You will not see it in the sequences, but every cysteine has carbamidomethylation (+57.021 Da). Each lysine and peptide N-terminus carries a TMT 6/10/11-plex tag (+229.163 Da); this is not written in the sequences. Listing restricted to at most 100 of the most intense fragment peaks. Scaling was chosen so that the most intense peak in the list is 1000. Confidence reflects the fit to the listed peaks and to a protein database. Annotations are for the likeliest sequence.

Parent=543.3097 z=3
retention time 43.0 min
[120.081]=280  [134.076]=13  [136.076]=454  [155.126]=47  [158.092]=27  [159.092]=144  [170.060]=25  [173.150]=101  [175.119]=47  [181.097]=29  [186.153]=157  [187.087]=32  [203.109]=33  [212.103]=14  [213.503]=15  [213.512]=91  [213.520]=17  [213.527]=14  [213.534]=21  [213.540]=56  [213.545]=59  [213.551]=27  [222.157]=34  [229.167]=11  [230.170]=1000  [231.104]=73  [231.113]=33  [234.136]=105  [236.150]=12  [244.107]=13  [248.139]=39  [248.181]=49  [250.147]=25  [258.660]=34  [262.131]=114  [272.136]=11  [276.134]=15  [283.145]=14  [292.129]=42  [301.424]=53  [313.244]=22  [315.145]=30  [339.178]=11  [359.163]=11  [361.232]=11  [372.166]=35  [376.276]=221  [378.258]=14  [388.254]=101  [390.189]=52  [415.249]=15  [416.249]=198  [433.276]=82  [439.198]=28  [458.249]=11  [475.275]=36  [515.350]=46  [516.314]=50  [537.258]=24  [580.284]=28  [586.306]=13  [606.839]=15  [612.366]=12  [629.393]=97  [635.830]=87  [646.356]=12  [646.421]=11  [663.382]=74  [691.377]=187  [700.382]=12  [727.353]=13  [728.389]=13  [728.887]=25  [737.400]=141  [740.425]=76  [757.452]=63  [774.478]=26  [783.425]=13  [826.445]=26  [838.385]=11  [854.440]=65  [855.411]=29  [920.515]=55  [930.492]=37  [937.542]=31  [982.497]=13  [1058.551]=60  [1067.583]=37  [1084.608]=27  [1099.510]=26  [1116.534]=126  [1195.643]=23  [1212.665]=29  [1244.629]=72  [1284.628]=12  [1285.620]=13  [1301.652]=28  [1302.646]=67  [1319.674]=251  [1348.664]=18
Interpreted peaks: 376.276 -> y1 +K, 646.421 -> y3 +NR, 774.478 -> y4 +Q, 937.542 -> y5 +Y, 1084.608 -> y6 +F, 1212.665 -> y7 +Q, 606.839 -> y7 2+, 416.249 -> b1 +W, 691.377 -> b3 +QF, 854.440 -> b4 +Y, 982.497 -> b5 +Q, 515.350 -> y2-NH3, 629.393 -> y3-NH3, 757.452 -> y4-NH3, 920.515 -> y5-NH3, 1067.583 -> y6-NH3, 1195.643 -> y7-NH3, 388.254 -> a1, 516.314 -> a2, 663.382 -> a3, 826.445 -> a4, 439.198 -> int(QFY), 120.081 -> immonium F, 136.076 -> immonium Y, 159.092 -> immonium W, 230.170 -> tag ion
Best hit: WQFYQNRK
Assignment confidence: 0.99
Modified residues: only the fixed ones; Monoisotopic mass: 1626.9036 Da; Share of listed intensity explained: 52%; Observed mass: 1626.907 Da; Residues whose order the peaks leave open: N6-R7

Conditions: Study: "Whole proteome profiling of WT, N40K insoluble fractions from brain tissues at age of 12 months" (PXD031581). This sample is of Mus musculus origin. Recorded for this sample: run type: fraction series; material: hippocampus; time: 12 months of age; extract: RIPA-insoluble fraction (8 M urea, 2% SDS); tmt mix: wild type and N40K transgenic; fraction: 34. The digesting enzyme was trypsin. Setup: Q Exactive HF, HCD.